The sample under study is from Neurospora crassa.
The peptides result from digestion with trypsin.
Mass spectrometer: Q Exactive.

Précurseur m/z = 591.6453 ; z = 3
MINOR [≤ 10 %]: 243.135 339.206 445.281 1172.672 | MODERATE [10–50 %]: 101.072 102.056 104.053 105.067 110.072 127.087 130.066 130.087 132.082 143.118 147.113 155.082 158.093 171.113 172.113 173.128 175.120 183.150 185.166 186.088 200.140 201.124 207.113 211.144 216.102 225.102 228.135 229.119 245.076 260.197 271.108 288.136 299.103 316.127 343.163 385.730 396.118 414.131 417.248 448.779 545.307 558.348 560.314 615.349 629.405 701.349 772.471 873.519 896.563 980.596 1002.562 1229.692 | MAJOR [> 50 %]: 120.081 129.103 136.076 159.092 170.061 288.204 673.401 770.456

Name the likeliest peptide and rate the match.
WEDIGGLETVKQELR [99%]

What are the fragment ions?
- 175.120: y1
- 288.204: y2
- 417.248: y3
- 545.307: y4
- 673.401: y5
- 772.471: y6
- 873.519: y7
- 1002.562: y8
- 1172.672: y10
- 1229.692: y11
- 615.349: y11²⁺
- 316.127: b2
- 158.093: y1-NH3
- 288.136: a2
- 228.135: int IGG
- 343.163: int DIGG
- 101.072: imm(Q)
- 102.056: imm(E)
- 159.092: imm(W)

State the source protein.
Cell division control protein Cdc48 (NCU00018, U9W4Q2), residues 497 to 511.

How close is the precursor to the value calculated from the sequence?
A theoretical m/z of 591.6441 puts the error at +2.0 ppm.